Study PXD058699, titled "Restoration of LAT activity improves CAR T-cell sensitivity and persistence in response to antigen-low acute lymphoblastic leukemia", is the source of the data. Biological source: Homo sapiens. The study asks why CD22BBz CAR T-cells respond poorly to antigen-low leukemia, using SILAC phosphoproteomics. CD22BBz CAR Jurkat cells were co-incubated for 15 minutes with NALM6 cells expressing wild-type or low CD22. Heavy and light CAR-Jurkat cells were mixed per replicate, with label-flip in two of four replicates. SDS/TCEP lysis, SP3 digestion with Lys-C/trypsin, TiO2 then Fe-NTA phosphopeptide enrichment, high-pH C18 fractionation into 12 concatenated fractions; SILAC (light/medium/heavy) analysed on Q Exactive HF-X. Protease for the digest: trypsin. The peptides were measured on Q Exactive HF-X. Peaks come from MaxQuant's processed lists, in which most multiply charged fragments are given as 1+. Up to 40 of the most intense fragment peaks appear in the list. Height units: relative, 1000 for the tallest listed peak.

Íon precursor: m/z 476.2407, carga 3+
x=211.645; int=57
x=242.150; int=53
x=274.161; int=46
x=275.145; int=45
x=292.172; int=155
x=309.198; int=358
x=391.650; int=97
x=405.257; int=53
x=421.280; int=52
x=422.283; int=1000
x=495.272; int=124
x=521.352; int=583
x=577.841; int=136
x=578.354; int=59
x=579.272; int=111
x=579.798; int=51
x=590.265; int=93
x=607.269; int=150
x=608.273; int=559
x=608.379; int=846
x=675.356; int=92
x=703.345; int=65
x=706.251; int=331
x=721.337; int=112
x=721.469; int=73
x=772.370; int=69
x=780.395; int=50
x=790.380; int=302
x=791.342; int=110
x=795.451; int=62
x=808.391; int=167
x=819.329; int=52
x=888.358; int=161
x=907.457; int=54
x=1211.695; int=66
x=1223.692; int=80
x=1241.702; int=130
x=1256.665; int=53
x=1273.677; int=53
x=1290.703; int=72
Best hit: SSS[+79.9663]R[+6.0201]SDLSVIQR[+6.0201] - low, 60%; else SSSR[+6.0201]S[+79.9663]DLSVIQR[+6.0201] - very low, 30%; else S[+79.9663]SSR[+6.0201]SDLSVIQR[+6.0201] - very low, 5%
Taxon: Homo sapiens; Observed mass: 1425.700 Da
Ions assigned, assuming the first:
m/z 211.65: y_3 2+
m/z 242.15: internal-IQ
m/z 292.17: y_2-NH3
m/z 309.20: y_2
m/z 405.26: y_3-NH3
m/z 422.28: y_3
m/z 521.35: y_4
m/z 577.84: y_10-H3PO4 2+
m/z 608.27: b_6-H3PO4
m/z 608.38: y_5
m/z 706.25: b_6
m/z 721.47: y_6
m/z 791.34: a_7
m/z 808.39: b_8-H3PO4
m/z 819.33: b_7
m/z 888.36: b_8-H2O
m/z 907.46: b_9-H3PO4
m/z 1241.70: y_11-H3PO4